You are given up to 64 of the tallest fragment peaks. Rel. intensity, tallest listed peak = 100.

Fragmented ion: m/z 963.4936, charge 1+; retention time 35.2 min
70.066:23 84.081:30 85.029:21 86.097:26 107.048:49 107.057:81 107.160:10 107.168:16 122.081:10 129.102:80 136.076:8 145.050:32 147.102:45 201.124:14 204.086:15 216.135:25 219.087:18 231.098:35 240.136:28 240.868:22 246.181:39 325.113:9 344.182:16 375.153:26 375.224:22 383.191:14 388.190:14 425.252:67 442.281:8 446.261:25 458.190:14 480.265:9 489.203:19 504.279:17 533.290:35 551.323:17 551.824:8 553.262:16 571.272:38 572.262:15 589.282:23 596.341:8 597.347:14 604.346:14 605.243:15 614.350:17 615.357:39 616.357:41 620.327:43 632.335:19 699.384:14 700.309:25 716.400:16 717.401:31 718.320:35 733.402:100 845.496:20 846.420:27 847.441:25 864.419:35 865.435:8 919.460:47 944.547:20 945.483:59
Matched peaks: 246.181 = y2 +KV; 375.224 = y3 +E; 446.261 = y4 +A; 533.290 = y5 +S; 620.327 = y6 +S; 733.402 = y7 +I; 231.098 = b2 +TE; 344.182 = b3 +I; 589.282 = b6 +SSA; 718.320 = b7 +E; 846.420 = b8 +K; 571.272 = b6-H2O; 700.309 = b7-H2O; 945.483 = precursor-H2O; 375.153 = internal SSAE; 84.081 = K-NH3 immonium; 86.097 = L/I immonium
Assignment: TEISSAEKV
Confidence in the match: 0.90
Chemical formula: C40H70N10O17
Theoretical neutral mass: 962.4920 Da
Explained intensity: 35%
Bonds covered: 7 of 8
Protein's organism: Homo sapiens
Observed mass: 962.486 Da
Order not shown by the fragments: T1-E2

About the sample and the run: Organism: Homo sapiens. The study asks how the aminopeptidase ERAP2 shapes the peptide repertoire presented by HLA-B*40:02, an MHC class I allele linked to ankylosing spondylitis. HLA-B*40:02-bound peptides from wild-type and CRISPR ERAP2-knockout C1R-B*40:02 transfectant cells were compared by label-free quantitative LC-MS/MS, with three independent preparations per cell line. Recorded for this sample: strain: HMy2.C1R transfected with HLA-B*40:02; material: B lymphoblastoid cells; extract: HLA class I-bound peptides (W6/32 immunoaffinity, acid elution). Measurement was carried out with no protease digestion. Mass spectrometer: Q Exactive. Fragmentation method: HCD.